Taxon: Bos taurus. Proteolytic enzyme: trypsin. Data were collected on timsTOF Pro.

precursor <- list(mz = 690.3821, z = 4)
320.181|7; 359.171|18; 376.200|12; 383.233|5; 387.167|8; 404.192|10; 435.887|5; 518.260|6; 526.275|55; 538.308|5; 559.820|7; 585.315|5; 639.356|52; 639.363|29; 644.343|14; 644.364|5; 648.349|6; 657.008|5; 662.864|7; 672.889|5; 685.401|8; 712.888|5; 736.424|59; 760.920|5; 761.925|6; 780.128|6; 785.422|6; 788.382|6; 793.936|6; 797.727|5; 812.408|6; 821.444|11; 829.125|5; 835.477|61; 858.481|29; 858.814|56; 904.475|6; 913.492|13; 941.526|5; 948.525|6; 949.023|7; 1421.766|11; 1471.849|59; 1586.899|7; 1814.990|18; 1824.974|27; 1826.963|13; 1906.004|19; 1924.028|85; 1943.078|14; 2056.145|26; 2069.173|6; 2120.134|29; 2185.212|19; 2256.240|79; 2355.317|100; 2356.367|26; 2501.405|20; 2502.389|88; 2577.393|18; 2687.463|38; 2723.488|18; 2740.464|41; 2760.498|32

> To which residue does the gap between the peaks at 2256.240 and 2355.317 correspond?
The residue matching the gap of 99.077 is valine (V), residue mass 99.068.

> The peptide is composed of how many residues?
The peptide has 27 residues.

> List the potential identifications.
ANAFVAELKDLDPARVNVPVIGGHAGK
How sure: 99%
Not ruled out: none found

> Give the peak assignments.
2355.32: y23, 2502.39: y24, 1924.03: b18, 2256.24: y22, 835.48: y9, 736.42: y15 2+, 1471.85: y15, 858.81: y25 3+ isotope, 526.28: y6, 639.36: y7, 2687.46: y26, 2120.13: b20, 858.48: y25 3+, 1824.97: b17, 2056.15: y20, 1906.00: b18-H2O, 2185.21: y21, 1814.99: y18, 644.34: b12 2+, 1943.08: y19, 376.20: a4, 404.19: b4, 387.17: b4-NH3, 320.18: y7 2+, 1586.90: y16, 785.42: y16-NH3 2+, 793.94: y16 2+, 904.48: b17-NH3 2+, 538.31: PARVN internal

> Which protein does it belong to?
Malate dehydrogenase, mitochondrial (MDH2, Q32LG3), residues 177 to 203.

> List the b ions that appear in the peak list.
b4, b12, b17, b18 and b20.